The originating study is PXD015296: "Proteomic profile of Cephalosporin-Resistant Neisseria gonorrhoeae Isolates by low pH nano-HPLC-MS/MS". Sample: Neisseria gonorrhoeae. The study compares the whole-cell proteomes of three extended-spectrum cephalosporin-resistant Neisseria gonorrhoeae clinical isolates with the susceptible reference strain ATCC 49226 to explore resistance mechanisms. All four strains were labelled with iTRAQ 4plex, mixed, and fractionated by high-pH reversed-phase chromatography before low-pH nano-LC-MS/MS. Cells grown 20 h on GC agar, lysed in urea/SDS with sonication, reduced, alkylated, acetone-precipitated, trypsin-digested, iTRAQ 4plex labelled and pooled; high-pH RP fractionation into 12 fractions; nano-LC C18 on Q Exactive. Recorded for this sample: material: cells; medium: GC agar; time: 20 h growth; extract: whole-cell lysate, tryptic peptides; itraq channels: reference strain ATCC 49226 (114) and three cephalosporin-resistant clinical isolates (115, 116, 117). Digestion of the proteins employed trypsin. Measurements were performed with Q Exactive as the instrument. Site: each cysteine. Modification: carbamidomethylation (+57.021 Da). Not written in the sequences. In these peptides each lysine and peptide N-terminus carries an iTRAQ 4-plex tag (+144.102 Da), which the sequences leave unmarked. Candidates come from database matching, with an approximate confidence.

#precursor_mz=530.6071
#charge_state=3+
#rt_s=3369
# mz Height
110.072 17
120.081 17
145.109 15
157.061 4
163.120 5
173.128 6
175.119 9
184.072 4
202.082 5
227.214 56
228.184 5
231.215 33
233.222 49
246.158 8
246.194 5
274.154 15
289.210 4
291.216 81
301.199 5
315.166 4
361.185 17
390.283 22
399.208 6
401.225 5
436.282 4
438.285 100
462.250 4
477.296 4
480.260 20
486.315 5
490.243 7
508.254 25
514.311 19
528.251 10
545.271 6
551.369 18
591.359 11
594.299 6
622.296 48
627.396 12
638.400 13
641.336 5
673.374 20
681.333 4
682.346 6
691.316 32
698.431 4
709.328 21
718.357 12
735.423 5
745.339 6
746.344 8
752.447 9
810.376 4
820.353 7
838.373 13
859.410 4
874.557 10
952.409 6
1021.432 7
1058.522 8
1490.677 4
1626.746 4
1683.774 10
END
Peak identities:
ion	m/z
y1 +K	291.216
y2 +F	438.285
y3 +L	551.369
y4 +S	638.400
y5 +N	752.447
b1 +E	274.154
b2 +S	361.185
b3 +F	508.254
b4 +N	622.296
b5 +S	709.328
b6 +E	838.373
b7 +N	952.409
y5-NH3	735.423
b3-H2O	490.243
b5-H2O	691.316
b8-H2O	1021.432
a1	246.158
a3	480.260
a4	594.299
a5	681.333
a6	810.376
int NS-H2O	184.072
int NS	202.082
int NSL	315.166
Imm-F	120.081
cleaved tag	145.109
Rank 1: ESFNSENSLFK 99%
PTMs: only the fixed ones; Calculated mass: 1588.7977 Da; Intensity explained: 55%; Bond coverage: 10 of 10; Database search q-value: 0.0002